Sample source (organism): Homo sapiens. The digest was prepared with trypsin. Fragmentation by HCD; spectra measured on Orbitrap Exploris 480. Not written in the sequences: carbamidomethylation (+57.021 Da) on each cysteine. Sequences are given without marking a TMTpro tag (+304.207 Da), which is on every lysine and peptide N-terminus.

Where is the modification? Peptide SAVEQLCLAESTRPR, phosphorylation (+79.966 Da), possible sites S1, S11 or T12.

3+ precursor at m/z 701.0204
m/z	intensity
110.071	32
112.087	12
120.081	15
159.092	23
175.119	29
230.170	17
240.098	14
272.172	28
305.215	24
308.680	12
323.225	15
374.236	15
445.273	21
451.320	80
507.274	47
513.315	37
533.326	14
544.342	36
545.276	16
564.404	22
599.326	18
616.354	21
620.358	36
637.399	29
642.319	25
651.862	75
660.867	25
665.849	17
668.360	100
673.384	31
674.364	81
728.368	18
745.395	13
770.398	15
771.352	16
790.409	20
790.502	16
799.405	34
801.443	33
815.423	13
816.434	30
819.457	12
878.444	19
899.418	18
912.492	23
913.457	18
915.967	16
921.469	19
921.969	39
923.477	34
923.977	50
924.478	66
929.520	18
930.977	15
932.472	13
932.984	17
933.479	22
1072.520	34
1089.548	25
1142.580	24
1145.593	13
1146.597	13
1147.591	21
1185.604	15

It sits on S1: S(ph)AVEQLCLAESTRPR. Modification at S1 explains b3 at 642.319, y7 at 816.434 and y9 at 1089.548; modification at S11 does not. Localization to S1 is in line with b3 at 642.319, y7 at 816.434 and y9 at 1089.548; localization to T12 is not.

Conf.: 99%
Fragment matches:
112.087  imm. R-NH3
175.119  y1
272.172  y2
305.215  intact tag
308.680  y5^2
445.273  b2-H3PO4
544.342  b3-H3PO4
545.276  y9^2
599.326  y5-NH3
616.354  y5
642.319  b3
665.849  y11^2
668.360  precursor-H3PO4^3
673.384  b4-H3PO4
728.368  y6-NH3
745.395  y6
799.405  y7-NH3
801.443  b5-H3PO4
815.423  y14^2
816.434  y7
899.418  b5
912.492  y8-NH3
929.520  y8
1072.520  y9-NH3
1089.548  y9
1185.604  y10-NH3